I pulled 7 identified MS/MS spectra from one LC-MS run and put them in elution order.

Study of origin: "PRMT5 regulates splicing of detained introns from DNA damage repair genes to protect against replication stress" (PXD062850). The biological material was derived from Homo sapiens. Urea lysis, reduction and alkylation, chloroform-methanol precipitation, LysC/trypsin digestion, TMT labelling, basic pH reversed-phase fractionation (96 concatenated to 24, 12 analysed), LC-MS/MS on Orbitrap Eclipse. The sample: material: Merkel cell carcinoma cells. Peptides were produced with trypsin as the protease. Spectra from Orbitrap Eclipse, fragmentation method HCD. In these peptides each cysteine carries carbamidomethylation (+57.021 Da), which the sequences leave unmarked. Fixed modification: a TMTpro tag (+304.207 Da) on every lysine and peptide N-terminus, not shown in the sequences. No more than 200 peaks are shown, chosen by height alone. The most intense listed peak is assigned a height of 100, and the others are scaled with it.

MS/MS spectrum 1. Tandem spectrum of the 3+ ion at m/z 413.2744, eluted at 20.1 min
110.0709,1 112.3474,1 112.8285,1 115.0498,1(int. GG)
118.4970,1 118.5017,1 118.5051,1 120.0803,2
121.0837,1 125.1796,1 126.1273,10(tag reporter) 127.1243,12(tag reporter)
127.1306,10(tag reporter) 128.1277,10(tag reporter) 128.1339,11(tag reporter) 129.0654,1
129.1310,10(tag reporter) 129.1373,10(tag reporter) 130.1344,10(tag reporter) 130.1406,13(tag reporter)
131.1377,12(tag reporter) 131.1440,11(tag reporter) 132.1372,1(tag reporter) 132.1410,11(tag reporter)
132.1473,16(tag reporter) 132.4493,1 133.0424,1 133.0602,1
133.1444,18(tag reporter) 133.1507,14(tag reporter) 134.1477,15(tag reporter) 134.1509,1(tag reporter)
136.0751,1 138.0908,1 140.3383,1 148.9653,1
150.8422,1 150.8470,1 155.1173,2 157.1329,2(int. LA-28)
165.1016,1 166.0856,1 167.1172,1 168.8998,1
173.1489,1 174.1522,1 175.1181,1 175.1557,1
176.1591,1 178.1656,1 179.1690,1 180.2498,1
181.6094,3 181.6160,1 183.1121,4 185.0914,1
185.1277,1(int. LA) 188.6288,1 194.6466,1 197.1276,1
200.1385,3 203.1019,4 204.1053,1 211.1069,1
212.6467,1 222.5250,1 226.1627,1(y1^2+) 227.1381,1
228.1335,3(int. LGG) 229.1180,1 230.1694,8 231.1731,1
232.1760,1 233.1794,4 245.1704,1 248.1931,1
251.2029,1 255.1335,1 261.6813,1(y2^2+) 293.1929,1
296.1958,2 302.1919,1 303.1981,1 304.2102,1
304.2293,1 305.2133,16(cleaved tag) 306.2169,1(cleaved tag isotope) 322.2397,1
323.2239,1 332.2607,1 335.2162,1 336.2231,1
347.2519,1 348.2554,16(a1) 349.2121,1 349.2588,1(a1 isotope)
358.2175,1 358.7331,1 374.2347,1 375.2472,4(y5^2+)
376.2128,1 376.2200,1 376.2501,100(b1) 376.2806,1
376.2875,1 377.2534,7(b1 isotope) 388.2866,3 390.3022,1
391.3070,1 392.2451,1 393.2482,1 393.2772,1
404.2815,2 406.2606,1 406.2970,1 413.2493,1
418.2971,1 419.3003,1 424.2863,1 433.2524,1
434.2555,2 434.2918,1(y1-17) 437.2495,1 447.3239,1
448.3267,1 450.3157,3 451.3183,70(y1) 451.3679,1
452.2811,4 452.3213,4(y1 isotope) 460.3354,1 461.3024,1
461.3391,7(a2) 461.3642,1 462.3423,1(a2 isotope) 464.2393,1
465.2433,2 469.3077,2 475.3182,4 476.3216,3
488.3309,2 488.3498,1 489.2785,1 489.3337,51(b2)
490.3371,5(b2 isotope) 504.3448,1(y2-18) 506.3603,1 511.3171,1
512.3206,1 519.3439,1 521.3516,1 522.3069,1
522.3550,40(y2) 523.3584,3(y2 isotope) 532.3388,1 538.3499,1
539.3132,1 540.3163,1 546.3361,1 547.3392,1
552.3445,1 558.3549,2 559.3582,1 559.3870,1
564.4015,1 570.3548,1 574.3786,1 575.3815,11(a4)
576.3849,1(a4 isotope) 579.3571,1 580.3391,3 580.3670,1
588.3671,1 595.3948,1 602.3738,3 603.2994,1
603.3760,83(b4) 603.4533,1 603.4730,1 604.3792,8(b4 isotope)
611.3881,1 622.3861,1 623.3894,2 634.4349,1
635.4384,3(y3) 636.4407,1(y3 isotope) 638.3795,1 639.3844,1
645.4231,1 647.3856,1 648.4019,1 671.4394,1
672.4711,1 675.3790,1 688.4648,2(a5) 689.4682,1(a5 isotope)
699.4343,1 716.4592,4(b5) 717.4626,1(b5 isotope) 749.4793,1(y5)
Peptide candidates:
1) ALGGLAK, probability 98%
Formula: C44[13C]14H102N10[15N]4O14
Calculated monoisotopic mass: 1236.8051 Da
Precursor error: -3.0 ppm
Measured neutral mass: 1236.801 Da

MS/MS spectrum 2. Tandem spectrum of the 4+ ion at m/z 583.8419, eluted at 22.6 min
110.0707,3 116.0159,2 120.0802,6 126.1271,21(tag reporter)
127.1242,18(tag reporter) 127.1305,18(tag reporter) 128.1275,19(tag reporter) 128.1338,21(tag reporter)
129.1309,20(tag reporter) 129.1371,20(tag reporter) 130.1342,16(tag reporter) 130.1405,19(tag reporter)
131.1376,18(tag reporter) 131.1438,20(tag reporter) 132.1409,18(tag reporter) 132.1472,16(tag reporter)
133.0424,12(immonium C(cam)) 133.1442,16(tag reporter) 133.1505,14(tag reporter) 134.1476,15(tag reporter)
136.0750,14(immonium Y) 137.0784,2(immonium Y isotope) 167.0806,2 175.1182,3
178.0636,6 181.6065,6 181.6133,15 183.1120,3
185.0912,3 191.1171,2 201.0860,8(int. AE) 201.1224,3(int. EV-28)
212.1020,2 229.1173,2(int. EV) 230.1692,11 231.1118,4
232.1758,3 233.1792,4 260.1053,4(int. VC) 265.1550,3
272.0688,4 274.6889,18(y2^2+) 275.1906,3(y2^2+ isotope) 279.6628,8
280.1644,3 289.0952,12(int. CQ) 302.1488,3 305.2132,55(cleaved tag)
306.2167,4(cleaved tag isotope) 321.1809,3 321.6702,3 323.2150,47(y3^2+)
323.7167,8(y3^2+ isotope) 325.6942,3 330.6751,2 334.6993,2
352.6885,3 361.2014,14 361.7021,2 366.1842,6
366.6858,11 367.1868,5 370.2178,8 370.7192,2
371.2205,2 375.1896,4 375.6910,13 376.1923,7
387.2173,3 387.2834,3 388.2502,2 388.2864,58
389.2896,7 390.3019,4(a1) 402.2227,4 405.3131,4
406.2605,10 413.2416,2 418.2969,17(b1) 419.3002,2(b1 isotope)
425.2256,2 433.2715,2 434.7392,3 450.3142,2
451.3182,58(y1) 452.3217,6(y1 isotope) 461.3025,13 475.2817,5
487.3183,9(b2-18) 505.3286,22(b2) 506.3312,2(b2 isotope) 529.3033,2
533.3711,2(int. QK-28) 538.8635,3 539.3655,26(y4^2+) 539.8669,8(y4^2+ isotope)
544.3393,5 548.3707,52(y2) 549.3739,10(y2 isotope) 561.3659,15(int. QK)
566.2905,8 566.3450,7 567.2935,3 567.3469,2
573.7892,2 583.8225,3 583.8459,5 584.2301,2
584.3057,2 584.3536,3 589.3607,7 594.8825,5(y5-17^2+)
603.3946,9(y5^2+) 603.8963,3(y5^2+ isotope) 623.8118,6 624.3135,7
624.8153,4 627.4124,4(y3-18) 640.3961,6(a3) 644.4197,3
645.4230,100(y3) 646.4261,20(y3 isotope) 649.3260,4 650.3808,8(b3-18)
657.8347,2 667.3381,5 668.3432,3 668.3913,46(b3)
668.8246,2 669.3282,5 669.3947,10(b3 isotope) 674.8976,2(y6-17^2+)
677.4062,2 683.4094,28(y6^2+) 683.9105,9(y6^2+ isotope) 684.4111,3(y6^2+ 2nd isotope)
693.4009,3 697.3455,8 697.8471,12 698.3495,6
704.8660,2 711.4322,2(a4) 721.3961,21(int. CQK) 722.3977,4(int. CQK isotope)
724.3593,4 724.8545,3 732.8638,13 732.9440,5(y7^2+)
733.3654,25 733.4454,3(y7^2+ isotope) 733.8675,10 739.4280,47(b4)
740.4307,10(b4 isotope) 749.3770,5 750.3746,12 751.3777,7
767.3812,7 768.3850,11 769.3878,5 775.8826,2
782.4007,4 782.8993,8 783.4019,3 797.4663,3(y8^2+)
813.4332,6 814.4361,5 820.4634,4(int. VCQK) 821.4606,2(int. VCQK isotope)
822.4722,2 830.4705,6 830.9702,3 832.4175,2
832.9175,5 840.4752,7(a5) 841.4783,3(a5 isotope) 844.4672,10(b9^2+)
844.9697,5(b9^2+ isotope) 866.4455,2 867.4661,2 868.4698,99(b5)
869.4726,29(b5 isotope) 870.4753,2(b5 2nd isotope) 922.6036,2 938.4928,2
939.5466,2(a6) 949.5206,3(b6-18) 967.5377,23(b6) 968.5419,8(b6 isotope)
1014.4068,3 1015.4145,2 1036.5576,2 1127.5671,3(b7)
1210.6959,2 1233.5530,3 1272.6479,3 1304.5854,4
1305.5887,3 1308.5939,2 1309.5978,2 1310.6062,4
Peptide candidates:
1) LSYAEVCQKPPK, probability 99%
Formula: C87[13C]21H177N19[15N]6O28S
Calculated monoisotopic mass: 2331.3442 Da
Precursor error: -2.5 ppm
Measured neutral mass: 2331.338 Da

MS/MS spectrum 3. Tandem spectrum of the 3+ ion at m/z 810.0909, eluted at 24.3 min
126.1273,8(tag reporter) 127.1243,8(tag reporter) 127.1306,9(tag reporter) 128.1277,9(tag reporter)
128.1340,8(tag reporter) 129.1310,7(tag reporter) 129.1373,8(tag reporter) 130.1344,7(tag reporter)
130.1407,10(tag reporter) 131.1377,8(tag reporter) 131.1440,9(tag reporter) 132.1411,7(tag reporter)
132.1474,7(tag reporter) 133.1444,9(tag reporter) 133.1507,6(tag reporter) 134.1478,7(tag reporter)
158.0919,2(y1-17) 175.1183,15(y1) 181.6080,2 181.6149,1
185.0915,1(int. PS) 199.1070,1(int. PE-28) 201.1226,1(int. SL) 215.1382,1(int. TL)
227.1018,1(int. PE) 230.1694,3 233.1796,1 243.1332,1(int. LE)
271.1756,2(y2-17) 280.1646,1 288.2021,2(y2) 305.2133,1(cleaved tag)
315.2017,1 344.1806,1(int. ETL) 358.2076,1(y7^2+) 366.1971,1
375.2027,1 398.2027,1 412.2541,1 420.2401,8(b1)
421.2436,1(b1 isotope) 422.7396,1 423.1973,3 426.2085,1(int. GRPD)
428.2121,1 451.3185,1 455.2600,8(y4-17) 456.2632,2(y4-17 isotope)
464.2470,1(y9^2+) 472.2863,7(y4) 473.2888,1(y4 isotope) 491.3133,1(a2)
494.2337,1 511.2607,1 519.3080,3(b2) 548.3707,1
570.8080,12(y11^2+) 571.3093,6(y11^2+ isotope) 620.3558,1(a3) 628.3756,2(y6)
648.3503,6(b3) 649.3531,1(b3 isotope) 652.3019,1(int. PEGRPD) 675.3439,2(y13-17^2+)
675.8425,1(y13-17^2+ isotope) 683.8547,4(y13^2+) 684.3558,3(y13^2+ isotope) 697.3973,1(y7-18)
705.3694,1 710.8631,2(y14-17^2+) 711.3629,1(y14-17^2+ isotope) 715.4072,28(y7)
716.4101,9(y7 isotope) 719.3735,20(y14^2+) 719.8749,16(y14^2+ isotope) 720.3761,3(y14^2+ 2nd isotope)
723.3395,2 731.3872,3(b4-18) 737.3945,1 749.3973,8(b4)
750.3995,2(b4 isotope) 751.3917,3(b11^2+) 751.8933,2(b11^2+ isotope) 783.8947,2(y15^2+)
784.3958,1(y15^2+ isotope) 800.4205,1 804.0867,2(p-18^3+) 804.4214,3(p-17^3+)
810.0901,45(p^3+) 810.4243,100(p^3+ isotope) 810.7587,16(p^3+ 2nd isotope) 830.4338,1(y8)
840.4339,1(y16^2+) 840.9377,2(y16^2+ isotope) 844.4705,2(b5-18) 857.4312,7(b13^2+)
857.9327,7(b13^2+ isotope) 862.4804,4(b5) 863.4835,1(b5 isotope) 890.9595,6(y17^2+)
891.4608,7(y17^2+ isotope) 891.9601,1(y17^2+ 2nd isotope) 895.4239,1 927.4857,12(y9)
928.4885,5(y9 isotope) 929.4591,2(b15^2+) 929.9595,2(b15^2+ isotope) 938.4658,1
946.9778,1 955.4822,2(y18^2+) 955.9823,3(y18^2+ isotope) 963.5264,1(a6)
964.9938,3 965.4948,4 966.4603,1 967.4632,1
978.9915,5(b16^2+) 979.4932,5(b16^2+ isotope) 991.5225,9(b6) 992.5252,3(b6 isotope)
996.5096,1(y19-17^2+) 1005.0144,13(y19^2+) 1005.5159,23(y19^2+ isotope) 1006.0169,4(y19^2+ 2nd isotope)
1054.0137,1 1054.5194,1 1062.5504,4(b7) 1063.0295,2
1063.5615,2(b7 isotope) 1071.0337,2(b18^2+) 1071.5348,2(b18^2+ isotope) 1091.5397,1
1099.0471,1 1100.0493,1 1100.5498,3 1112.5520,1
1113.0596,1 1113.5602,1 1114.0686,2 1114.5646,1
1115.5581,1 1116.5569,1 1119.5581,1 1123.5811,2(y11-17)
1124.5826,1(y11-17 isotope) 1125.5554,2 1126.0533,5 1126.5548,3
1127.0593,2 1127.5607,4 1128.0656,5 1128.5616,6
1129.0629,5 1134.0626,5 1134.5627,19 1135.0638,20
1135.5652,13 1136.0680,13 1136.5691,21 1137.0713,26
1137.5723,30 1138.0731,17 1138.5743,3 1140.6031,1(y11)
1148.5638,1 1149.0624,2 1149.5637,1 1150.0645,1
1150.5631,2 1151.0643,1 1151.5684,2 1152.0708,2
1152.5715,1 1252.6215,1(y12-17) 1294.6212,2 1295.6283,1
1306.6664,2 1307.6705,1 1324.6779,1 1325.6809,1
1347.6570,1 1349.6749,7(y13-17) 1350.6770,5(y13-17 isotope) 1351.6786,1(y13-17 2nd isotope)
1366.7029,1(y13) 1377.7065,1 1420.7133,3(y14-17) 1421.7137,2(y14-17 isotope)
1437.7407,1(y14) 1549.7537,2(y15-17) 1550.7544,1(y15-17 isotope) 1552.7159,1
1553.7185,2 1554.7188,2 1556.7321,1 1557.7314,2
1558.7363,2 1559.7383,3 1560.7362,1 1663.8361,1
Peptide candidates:
1) DVETLEAPEGRPDSGVPSLR, probability 99%
Formula: C97[13C]7H171N27[15N]2O37
Calculated monoisotopic mass: 2427.2566 Da
Precursor error: -2.4 ppm
Measured neutral mass: 2427.251 Da

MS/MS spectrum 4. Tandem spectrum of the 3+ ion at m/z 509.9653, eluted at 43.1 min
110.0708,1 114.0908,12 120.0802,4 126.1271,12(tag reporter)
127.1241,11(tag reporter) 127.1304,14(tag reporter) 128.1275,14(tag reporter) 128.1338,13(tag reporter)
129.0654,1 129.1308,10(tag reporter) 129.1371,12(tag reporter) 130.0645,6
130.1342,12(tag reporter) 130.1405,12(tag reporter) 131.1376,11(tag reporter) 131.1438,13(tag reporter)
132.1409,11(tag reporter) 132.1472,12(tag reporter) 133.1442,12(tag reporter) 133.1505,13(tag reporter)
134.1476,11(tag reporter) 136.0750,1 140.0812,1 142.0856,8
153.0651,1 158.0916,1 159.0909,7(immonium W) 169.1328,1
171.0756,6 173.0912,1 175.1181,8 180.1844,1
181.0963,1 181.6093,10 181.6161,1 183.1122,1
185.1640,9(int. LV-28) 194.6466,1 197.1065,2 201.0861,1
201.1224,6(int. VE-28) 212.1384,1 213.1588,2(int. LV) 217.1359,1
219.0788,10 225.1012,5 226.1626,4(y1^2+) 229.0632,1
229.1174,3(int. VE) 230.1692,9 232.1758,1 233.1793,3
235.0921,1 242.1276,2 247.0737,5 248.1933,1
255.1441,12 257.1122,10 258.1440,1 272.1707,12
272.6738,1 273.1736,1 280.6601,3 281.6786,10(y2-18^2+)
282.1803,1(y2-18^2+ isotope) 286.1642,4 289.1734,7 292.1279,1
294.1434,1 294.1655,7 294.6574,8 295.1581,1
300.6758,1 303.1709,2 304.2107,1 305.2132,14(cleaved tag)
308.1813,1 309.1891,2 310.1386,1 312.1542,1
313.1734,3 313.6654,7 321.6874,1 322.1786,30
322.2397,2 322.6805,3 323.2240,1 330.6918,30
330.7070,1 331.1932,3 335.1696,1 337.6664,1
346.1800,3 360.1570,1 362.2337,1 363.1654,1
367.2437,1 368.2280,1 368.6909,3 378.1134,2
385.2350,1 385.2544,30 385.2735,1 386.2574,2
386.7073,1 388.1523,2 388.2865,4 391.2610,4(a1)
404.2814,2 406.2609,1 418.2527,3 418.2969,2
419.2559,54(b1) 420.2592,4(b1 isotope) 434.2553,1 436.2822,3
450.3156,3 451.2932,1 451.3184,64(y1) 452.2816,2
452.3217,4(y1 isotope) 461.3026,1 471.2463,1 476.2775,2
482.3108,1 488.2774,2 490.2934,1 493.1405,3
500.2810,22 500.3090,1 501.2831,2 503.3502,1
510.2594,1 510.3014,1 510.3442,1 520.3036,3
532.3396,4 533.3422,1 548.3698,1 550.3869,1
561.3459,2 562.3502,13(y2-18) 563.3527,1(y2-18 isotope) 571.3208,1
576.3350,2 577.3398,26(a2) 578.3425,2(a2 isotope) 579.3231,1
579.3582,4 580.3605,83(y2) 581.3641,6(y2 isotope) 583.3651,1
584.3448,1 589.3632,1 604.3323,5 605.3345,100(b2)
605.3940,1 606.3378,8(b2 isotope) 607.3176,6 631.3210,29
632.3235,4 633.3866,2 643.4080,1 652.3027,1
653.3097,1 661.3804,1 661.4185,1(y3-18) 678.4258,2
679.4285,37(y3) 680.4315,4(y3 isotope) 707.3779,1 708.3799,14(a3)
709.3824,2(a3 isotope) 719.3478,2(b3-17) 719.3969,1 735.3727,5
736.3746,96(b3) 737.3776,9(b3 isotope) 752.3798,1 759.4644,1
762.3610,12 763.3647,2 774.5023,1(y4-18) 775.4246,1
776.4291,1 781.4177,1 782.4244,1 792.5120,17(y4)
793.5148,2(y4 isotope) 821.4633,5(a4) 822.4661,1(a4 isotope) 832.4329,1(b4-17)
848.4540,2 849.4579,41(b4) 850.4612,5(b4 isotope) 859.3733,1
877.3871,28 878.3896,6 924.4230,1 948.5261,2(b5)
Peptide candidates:
1) NWMLVEK, probability 99%
Formula: C58[13C]14H116N12[15N]4O17S
Calculated monoisotopic mass: 1526.8776 Da
Precursor error: -2.3 ppm
Measured neutral mass: 1526.874 Da

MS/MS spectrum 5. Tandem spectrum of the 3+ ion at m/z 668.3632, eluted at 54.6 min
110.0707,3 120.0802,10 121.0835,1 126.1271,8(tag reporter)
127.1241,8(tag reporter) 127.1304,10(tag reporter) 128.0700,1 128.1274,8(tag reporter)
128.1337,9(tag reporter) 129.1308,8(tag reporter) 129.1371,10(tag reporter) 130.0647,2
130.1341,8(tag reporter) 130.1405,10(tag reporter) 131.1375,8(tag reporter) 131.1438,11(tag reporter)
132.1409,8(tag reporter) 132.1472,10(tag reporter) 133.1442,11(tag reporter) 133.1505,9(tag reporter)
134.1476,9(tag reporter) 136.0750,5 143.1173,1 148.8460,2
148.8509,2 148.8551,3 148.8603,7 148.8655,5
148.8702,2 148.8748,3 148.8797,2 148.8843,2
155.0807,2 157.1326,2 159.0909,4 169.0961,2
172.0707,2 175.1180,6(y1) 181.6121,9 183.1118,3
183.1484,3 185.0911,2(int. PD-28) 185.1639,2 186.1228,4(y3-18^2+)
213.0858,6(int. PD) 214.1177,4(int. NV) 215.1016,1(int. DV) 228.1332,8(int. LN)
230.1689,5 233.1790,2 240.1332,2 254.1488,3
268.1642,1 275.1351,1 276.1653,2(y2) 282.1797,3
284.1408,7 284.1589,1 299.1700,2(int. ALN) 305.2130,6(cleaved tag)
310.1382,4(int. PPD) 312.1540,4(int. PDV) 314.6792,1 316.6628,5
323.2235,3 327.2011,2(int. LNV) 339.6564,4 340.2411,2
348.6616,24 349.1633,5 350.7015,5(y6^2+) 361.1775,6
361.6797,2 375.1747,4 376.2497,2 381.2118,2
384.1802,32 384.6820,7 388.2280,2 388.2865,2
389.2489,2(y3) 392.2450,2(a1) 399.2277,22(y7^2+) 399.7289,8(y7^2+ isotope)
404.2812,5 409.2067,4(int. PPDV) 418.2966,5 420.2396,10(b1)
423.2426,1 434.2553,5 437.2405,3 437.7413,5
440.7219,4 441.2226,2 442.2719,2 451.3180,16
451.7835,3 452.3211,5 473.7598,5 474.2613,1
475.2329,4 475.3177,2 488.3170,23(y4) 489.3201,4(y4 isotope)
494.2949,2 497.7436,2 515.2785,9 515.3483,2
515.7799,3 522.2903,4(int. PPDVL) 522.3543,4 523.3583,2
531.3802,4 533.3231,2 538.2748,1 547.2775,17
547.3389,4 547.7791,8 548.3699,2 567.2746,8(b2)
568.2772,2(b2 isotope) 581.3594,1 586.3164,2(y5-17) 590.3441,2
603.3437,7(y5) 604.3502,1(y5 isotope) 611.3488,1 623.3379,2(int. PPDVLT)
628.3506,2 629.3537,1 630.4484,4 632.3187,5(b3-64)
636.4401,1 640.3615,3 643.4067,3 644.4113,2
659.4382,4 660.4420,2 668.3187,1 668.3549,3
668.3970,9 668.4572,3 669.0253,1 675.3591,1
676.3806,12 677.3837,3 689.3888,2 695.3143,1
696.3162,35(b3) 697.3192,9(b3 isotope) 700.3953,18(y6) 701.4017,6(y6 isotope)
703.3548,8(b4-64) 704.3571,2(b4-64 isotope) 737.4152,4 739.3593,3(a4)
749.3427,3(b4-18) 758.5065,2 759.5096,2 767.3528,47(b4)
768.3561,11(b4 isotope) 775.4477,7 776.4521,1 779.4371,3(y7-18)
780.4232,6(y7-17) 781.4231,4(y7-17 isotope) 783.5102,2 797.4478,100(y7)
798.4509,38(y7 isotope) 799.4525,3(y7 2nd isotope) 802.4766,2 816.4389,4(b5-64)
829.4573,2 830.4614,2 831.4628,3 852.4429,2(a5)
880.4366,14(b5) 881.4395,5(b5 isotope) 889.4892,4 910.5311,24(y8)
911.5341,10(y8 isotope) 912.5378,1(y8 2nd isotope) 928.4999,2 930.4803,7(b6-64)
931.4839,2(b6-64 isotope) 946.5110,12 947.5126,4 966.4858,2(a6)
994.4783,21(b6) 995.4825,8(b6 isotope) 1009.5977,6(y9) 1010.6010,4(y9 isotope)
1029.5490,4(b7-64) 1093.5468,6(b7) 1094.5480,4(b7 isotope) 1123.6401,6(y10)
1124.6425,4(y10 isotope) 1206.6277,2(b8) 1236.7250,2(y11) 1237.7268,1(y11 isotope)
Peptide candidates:
1) DM[Oxidation]EALNVLPPDVLTR, probability 99%
Formula: C81[13C]7H148N20[15N]2O28S
Calculated monoisotopic mass: 2002.0730 Da
Precursor error: -2.6 ppm
Measured neutral mass: 2002.068 Da

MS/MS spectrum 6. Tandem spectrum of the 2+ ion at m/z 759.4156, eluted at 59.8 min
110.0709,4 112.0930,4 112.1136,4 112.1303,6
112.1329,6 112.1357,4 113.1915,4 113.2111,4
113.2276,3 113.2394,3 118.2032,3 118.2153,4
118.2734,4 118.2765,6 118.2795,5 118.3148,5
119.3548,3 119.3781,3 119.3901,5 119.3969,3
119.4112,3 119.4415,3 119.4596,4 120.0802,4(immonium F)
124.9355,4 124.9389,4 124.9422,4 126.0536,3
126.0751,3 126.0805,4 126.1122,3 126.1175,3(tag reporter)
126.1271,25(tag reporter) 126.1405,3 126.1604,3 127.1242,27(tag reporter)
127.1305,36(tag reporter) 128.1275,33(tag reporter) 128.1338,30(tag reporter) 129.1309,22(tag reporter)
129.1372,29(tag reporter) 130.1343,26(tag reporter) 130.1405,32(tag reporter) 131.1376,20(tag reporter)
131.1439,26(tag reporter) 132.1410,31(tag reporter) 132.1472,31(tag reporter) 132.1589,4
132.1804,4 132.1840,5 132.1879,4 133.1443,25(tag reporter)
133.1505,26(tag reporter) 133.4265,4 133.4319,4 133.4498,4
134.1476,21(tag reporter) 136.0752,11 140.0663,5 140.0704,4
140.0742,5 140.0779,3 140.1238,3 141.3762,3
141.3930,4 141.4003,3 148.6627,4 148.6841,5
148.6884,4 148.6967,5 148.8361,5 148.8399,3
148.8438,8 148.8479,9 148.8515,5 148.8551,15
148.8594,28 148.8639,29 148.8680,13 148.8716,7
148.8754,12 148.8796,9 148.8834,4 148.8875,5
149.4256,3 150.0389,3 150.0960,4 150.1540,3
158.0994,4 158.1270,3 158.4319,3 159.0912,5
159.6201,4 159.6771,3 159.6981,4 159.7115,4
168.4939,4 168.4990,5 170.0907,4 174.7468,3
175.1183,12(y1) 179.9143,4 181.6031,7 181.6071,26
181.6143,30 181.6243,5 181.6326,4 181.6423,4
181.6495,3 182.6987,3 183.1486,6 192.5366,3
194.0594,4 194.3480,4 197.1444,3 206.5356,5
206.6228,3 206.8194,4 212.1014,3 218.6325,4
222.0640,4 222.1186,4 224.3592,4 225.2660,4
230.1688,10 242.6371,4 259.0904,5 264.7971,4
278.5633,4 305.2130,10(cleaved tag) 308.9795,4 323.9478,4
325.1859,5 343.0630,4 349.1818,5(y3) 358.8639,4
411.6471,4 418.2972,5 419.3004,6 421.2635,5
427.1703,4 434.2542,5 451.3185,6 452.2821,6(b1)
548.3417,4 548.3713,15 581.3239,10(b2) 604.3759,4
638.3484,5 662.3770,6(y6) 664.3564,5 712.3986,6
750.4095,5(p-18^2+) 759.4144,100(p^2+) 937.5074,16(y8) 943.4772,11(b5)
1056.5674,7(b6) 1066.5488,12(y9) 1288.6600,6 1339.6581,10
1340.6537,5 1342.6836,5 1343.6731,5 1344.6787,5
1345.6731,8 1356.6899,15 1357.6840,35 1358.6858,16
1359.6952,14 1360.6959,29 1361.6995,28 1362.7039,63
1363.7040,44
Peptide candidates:
1) FEFQSLLSSR, probability 90%
Formula: C63[13C]7H109N15[15N]2O20
Calculated monoisotopic mass: 1516.8210 Da
Precursor error: -2.9 ppm
Measured neutral mass: 1516.817 Da

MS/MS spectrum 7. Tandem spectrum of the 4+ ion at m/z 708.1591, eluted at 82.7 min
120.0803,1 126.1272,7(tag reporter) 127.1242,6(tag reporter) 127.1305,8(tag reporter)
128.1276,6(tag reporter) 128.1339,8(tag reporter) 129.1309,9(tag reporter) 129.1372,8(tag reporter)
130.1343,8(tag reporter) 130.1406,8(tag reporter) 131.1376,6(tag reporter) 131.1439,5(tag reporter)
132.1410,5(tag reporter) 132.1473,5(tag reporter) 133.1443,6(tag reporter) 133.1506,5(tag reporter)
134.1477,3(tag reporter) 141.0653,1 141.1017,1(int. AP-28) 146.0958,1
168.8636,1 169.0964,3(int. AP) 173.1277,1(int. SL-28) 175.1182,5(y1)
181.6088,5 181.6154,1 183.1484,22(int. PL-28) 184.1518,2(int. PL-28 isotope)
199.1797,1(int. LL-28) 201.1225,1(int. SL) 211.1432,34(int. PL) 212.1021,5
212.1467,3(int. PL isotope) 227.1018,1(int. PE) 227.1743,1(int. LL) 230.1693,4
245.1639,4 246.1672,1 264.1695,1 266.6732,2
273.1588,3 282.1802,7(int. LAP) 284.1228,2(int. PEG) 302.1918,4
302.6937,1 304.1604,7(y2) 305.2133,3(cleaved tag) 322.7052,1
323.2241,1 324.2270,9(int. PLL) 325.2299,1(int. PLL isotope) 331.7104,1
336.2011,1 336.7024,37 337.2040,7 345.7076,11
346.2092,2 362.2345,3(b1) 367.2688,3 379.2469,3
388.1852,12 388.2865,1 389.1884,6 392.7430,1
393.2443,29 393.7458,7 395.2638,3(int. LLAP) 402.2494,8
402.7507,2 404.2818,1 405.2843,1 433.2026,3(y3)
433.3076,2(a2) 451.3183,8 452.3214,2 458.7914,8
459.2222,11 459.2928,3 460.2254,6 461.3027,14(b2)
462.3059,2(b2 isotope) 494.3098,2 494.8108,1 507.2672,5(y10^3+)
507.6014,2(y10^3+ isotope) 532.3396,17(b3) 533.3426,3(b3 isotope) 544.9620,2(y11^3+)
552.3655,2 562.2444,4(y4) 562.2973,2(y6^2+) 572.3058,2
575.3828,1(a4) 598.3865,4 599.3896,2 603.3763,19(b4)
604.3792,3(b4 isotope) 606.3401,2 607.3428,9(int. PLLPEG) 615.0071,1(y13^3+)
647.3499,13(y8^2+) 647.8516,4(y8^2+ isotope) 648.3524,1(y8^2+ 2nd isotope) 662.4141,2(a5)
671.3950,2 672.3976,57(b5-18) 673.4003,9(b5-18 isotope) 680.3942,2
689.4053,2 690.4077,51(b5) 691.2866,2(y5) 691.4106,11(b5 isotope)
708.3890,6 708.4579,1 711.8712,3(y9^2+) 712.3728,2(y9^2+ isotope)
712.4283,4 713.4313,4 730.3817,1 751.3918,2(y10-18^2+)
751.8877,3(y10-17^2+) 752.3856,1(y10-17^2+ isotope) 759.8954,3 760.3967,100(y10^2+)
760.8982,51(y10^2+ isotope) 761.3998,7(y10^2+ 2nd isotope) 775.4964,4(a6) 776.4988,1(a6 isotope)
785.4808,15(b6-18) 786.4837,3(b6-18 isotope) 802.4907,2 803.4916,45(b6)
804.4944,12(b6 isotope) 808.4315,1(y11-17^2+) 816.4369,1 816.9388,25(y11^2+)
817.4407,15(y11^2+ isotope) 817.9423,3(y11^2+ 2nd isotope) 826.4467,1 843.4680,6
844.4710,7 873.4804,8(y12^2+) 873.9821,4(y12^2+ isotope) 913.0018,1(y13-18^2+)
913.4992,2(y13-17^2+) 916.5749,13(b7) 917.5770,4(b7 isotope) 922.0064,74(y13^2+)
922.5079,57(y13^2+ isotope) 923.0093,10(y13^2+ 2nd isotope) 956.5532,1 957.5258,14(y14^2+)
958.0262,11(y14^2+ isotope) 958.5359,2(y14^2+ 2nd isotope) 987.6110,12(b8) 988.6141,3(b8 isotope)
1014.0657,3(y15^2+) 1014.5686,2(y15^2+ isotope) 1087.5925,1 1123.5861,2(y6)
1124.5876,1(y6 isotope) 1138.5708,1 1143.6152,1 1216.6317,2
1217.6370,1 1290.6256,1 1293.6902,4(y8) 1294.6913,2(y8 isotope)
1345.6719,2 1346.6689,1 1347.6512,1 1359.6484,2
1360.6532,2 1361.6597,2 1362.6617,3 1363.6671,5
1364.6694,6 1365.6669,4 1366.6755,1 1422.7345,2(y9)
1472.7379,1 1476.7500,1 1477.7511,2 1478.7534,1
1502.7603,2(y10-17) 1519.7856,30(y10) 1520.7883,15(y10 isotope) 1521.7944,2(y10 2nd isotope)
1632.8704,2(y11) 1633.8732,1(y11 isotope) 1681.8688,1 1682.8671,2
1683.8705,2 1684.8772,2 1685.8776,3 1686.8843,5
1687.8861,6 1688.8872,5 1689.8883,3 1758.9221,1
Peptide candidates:
1) GVAASLLAPLLPEGIKEEEER, probability 99%
Formula: C114[13C]14H215N27[15N]4O39
Calculated monoisotopic mass: 2828.6145 Da
Precursor error: -2.5 ppm
Measured neutral mass: 2828.607 Da